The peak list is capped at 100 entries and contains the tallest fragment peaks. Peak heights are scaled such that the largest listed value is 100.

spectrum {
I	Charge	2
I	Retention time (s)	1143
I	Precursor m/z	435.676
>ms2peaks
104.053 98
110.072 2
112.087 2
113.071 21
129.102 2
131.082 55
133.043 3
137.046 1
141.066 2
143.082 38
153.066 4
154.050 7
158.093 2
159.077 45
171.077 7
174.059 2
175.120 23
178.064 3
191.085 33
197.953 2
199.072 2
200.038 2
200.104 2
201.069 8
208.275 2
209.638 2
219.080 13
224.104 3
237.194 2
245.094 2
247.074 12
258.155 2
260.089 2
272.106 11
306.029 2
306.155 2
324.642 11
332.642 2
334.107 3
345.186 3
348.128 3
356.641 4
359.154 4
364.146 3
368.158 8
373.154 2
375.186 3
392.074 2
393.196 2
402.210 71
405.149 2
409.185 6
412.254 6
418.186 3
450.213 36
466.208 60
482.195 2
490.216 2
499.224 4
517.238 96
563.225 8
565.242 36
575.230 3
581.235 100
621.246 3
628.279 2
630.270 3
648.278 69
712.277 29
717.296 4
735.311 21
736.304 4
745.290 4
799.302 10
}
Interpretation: ASMDGSM[+15.9949]R
Chance of being right: 0.98
Mods: oxidation on M7 | Share of listed intensity explained: 76% | Protein: Low-density lipoprotein receptor-related protein 2 (LRP2, P98164) | Protein positions: 1582-1589 | Measured neutral mass: 869.337 Da | Order not shown by the fragments: S6-M7
Annotated peaks: y5 581.235; imm. M 104.053; y5-CH4SO 517.238; y4-CH4SO 402.210; y6-CH4SO 648.278; y4 466.208; a2 131.082; b2 159.077; int. SM-CO 191.085; y6 712.277; y1 175.120; y7-CH4SO 735.311; int. SM 219.080; int. MD 247.074; b3-H2O 272.106; y6-CH4SO^2 324.642; y7 799.302; int. SM-H2O 201.069; y5-H2O 563.225; y3 409.185; y6^2 356.641; y6-NH3^2 348.128; y3-CH4SO 345.186; int. SMD 334.107; y2-CH4SO 258.155; y1-NH3 158.093; imm. R-NH3 112.087; b4 405.149; int. DGS 260.089; b2-H2O 141.066

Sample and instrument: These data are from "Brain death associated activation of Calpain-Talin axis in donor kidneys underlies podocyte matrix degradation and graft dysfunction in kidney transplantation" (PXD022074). The sample comes from Homo sapiens. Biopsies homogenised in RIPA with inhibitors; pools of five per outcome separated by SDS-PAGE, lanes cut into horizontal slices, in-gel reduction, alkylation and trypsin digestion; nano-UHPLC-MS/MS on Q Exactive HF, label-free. Experimental condition: run type: fraction series; material: kidney cortex biopsy, pooled; fraction: gel slice 01. Digest: trypsin. The measurements were made on Q Exactive HF.